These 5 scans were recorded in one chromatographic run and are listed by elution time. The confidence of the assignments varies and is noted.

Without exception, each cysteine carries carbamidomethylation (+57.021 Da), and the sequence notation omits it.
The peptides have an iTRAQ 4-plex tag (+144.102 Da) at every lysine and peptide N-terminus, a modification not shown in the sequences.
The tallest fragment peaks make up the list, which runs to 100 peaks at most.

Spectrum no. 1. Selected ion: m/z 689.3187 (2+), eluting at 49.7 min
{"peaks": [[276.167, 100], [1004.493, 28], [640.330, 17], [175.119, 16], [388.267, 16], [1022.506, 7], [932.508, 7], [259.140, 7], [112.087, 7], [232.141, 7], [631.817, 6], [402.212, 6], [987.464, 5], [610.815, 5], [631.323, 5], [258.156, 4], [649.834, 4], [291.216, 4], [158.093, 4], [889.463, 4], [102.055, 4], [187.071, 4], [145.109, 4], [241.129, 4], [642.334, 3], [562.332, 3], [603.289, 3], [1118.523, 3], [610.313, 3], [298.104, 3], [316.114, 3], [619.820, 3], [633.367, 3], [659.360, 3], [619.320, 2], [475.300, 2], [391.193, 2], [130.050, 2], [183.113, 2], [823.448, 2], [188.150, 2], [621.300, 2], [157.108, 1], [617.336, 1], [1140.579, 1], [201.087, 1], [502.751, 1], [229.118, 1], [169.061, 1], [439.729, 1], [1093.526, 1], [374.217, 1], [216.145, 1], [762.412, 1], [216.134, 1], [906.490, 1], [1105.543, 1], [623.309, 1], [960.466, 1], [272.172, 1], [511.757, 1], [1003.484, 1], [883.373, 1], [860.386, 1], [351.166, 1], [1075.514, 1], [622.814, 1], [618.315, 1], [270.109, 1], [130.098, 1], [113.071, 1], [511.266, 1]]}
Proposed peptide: AGETRFT(+79.97)DTR
Confidence: 0.99
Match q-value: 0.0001 | Source protein: Elongation factor 2 (Eef2, P58252) | Location: 51-60 | Species: Mus musculus
Fragment assignments: E immonium at 102.055 | R-17 immonium at 112.087 | intact tag at 145.109 | y1-18 at 157.108 | y1-17 at 158.093 | internal GE-18 at 169.061 | y1 at 175.119 | internal GE at 187.071 | a1 at 188.150 | b1 at 216.145 | y2-18 at 258.156 | y2-17 at 259.140 | y2 at 276.167 | a3 at 374.217 | y3 at 391.193 | b3 at 402.212 | y7-98^2+ at 439.729 | b8-98^2+ at 502.751 | y5-98 at 621.300 | p-98^2+ at 640.330 | b5-17 at 642.334 | b5 at 659.360 | b7-98 at 889.463 | b8-98 at 1004.493 | b9-98 at 1105.543

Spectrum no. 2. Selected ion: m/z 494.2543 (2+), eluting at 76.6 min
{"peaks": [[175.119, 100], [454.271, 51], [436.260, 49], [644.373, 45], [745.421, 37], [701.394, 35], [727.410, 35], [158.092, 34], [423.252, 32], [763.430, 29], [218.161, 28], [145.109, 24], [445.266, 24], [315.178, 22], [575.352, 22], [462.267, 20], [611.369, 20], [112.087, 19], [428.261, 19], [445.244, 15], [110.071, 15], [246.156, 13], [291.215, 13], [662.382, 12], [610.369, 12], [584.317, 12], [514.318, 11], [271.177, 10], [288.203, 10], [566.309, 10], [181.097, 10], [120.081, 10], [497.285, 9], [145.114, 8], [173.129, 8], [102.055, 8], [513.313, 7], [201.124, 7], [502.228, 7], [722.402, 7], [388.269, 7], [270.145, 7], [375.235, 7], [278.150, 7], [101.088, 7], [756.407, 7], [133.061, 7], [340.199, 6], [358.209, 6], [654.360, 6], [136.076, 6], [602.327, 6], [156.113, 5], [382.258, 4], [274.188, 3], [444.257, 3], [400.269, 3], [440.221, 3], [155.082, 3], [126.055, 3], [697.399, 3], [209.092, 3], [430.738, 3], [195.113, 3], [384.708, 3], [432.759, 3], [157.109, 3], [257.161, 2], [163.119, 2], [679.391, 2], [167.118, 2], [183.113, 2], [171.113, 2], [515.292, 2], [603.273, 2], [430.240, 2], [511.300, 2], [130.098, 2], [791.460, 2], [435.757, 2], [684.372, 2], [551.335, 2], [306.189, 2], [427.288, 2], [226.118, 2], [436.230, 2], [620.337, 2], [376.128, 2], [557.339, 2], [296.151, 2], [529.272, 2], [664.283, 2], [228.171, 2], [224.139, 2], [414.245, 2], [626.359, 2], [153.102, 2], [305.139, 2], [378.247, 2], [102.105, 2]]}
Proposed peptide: TS(+79.97)LSSLR
Confidence: 0.90
Lower-ranked matches: T(+79.97)SLSSLR - 0.05
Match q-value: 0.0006 | Source protein: Junctophilin-2 (Jph2, Q9ET78) | Location: 161-167 | Species: Mus musculus
Fragment assignments, taking the likeliest candidate: R-17 immonium at 112.087 | intact tag at 145.109 | y1-18 at 157.109 | y1-17 at 158.092 | y1 at 175.119 | a1 at 218.161 | b1 at 246.156 | y2-17 at 271.177 | y2 at 288.203 | b2-98 at 315.178 | y3-17 at 358.209 | y3 at 375.235 | b3-98 at 428.261 | y4-18 at 444.257 | y4-17 at 445.244 | p-98^2+ at 445.266 | y4 at 462.267 | b4-98 at 515.292 | y5-18 at 557.339 | y5 at 575.352 | b5-98 at 602.327 | y6-98 at 644.373

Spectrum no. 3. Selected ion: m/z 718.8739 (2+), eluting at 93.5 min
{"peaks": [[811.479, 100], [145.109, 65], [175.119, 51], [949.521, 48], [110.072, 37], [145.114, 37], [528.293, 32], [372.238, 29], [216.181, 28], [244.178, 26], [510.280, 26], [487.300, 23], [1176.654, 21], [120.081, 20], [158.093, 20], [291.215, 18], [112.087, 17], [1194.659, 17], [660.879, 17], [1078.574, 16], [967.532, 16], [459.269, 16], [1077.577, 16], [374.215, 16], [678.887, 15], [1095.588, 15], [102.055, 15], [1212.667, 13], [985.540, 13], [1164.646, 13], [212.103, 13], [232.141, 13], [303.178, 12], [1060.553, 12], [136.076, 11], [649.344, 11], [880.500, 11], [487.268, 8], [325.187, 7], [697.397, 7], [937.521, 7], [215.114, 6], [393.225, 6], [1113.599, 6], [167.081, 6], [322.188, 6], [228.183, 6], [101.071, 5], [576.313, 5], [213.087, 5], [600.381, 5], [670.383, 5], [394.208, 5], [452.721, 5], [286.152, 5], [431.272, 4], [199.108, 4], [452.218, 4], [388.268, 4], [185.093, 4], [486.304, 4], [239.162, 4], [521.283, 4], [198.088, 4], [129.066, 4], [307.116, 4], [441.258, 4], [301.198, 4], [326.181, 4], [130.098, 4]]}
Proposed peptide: VQSS(+79.97)PNLLAAGR
Confidence: 0.99
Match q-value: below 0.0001 | Source protein: Sorbin and SH3 domain-containing protein 2 (Sorbs2, Q3UTJ2) | Location: 25-36 | Species: Mus musculus
Fragment assignments: Q immonium at 101.071 | R-17 immonium at 112.087 | internal AG at 129.066 | intact tag at 145.109 | y1-17 at 158.093 | y1 at 175.119 | internal PN at 212.103 | y2-17 at 215.114 | a1 at 216.181 | y2 at 232.141 | b1 at 244.178 | y3-17 at 286.152 | y3 at 303.178 | internal PNL at 325.187 | b2 at 372.238 | y4 at 374.215 | a3 at 431.272 | b3-18 at 441.258 | b3 at 459.269 | y5 at 487.300 | b4-98 at 528.293 | y6 at 600.381 | y7-17 at 697.397 | y8 at 811.479 | y9-98 at 880.500 | y10-98 at 967.532 | y11-98 at 1095.588 | b11-98 at 1164.646

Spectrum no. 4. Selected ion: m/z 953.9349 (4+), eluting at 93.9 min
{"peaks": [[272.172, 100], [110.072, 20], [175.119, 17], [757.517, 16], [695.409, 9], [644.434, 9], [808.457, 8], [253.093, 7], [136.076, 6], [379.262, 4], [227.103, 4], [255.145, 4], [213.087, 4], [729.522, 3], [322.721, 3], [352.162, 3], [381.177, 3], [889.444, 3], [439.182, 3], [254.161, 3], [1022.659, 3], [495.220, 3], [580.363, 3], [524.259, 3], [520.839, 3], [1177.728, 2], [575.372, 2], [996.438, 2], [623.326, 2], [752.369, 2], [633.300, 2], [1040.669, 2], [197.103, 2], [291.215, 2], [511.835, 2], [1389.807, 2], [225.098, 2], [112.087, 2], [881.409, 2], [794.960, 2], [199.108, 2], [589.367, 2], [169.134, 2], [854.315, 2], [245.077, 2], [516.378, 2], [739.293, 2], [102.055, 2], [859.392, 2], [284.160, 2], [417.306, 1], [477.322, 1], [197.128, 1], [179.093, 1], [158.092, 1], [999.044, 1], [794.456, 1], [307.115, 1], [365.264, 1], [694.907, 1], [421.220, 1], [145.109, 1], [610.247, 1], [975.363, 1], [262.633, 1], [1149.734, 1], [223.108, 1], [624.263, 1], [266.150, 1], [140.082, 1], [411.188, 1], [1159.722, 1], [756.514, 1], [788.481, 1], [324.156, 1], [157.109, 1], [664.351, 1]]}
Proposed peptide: KVQIPVSHPDPEPVS(+79.97)DNEDDSYDEEVHDPR
Confidence: 0.45
Lower-ranked matches: KVQIPVSHPDPEPVSDNEDDSY(+79.97)DEEVHDPR - 0.35; KVQIPVSHPDPEPVSDNEDDS(+79.97)YDEEVHDPR - 0.20
Source protein: Tight junction protein 1 (Tjp1, P39447) | Location: 111-140 | Species: Mus musculus
Fragment assignments, taking the likeliest candidate: E immonium at 102.055 | H immonium at 110.072 | R-17 immonium at 112.087 | Y immonium at 136.076 | intact tag at 145.109 | y1-18 at 157.109 | y1-17 at 158.092 | internal PV-28 at 169.134 | y1 at 175.119 | internal SH-28 at 197.103 | internal PV at 197.128 | internal PE-28 at 199.108 | internal PD at 213.087 | internal SH at 225.098 | internal PE at 227.103 | internal ED at 245.077 | internal HD at 253.093 | y2-18 at 254.161 | y2-17 at 255.145 | y4^2+ at 262.633 | internal PVS-18 at 266.150 | y2 at 272.172 | internal PVS at 284.160 | b3^2+ at 322.721 | internal PEP at 324.156 | internal VHD at 352.162 | b4^2+ at 379.262 | b1 at 417.306 | internal PVSH at 421.220 | internal PDPE at 439.182 | b6^2+ at 477.322 | internal EEVH at 495.220 | b7-18^2+ at 511.835 | b2 at 516.378 | b7^2+ at 520.839 | y4 at 524.259 | b8-18^2+ at 580.363 | b8^2+ at 589.367 | y5 at 623.326 | internal PVSHPD at 633.300 | b3 at 644.434 | b10^2+ at 695.409 | a4 at 729.522 | y6 at 752.369 | b4 at 757.517 | b12^2+ at 808.457 | y7 at 881.409 | y8 at 996.438 | b7-18 at 1022.659 | b7 at 1040.669 | a8 at 1149.734 | b8-18 at 1159.722 | b8 at 1177.728 | b10 at 1389.807

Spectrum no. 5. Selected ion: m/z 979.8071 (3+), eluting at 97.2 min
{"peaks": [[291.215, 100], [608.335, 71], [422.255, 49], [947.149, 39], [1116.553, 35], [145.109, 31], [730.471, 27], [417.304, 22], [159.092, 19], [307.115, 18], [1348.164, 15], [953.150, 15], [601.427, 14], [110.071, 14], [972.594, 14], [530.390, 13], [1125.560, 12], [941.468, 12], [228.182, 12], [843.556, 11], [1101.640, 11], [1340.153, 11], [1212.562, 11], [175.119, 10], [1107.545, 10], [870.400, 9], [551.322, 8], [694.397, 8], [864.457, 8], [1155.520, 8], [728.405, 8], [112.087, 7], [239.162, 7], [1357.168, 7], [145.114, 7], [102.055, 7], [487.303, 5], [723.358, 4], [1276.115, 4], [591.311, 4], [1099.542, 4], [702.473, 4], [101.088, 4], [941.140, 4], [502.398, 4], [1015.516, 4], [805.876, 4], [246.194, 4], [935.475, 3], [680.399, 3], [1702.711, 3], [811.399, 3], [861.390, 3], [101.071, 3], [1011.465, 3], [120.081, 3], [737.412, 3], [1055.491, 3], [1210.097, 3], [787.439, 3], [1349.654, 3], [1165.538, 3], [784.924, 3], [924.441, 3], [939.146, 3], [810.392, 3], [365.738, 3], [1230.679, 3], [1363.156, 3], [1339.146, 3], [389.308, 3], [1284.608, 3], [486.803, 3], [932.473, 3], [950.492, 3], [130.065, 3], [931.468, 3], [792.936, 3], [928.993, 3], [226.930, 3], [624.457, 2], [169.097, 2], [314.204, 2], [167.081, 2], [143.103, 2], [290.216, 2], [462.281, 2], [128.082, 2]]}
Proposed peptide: KIAELEEERS(+79.97)QGSTSNSDWMK
Confidence: 0.60
Lower-ranked matches: KIAELEEERSQGS(+79.97)TSNSDWMK - 0.35
Source protein: Microtubule-associated protein 1B (Map1b, P14873) | Location: 327-347 | Species: Mus musculus
Fragment assignments, taking the likeliest candidate: Q immonium at 101.071 | E immonium at 102.055 | R-17 immonium at 112.087 | intact tag at 145.109 | W immonium at 159.092 | y1 at 291.215 | b4^2+ at 365.738 | a1 at 389.308 | b1 at 417.304 | y2 at 422.255 | b6^2+ at 486.803 | a2 at 502.398 | b2 at 530.390 | b7^2+ at 551.322 | y3-17 at 591.311 | b3 at 601.427 | y3 at 608.335 | a4 at 702.473 | y4 at 723.358 | b10-98^2+ at 728.405 | b4 at 730.471 | y5 at 810.392 | b5 at 843.556 | b13-98^2+ at 864.457 | y6 at 924.441 | p-98^3+ at 947.149 | b6 at 972.594 | y7 at 1011.465 | b16-98^2+ at 1015.516 | b7 at 1101.640 | b18-98^2+ at 1116.553 | y19-98^2+ at 1155.520 | b18^2+ at 1165.538 | b8 at 1230.679

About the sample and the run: The sample material stems from Mus musculus. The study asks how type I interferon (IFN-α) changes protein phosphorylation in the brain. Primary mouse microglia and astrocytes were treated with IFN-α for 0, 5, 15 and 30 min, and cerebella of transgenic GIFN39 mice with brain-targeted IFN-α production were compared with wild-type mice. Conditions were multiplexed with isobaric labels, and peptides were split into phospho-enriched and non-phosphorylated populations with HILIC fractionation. Experimental condition: material: primary astrocytes; extract: singly phosphorylated peptides; fraction: 2. The enzyme used for digestion was trypsin. The mass spectrometer was Q Exactive.